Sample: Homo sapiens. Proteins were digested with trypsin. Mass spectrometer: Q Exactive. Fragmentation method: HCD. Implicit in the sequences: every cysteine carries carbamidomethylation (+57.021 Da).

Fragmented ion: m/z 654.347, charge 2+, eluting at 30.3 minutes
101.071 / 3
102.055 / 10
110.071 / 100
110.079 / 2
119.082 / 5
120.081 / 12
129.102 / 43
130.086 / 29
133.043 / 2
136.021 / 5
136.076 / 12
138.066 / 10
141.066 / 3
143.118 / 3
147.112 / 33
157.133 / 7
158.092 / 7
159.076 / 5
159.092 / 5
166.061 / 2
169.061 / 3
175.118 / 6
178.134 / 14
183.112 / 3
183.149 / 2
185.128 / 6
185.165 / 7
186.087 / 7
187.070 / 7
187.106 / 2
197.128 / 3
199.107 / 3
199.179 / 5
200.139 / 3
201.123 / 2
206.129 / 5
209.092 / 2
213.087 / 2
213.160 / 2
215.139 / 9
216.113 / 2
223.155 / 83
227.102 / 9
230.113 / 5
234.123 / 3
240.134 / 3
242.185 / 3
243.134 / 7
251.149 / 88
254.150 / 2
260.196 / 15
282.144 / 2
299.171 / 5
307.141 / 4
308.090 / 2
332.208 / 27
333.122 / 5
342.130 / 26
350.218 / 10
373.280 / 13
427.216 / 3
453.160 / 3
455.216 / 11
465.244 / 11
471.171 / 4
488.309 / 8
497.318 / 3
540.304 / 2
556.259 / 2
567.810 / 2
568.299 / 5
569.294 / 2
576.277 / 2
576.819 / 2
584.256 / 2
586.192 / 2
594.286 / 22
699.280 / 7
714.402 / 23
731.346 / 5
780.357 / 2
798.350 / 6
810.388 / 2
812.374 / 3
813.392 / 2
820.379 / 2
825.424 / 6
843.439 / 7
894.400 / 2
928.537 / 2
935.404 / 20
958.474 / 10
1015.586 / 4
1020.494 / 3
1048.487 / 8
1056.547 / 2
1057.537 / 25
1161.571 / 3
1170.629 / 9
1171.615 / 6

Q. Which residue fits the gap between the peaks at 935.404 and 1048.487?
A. The spacing comes out at 113.083. That corresponds to leucine or isoleucine (L/I), residue mass 113.084.

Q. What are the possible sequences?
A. HLVDEPQ(deam)N(deam)LIK
Confidence: confident, 98%
Alternative assignments: -

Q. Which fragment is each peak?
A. Imm-E = 102.055, Imm-H = 110.071, y1-H2O = 129.102, y1-NH3 = 130.086, y1 = 147.112, internal LV-CO = 185.165, internal EP-CO = 199.107, internal EP-H2O = 209.092, internal LV = 213.160, a2 = 223.155, internal EP = 227.102, y2-H2O = 242.185, b2 = 251.149, y2 = 260.196, b3-H2O = 332.208, internal DEP = 342.130, b3 = 350.218, y3 = 373.280, internal PQ(deam)N(deam)L = 455.216, b4 = 465.244, internal DEPQ(deam) = 471.171, y4 = 488.309, internal PQ(deam)N(deam)LI = 568.299, b5-H2O = 576.277, b5 = 594.286, y6 = 714.402, b7 = 820.379, y7-H2O = 825.424, y7 = 843.439, b8 = 935.404, y8 = 958.474, a9 = 1020.494, b9 = 1048.487, y9 = 1057.537, b10 = 1161.571, y10 = 1170.629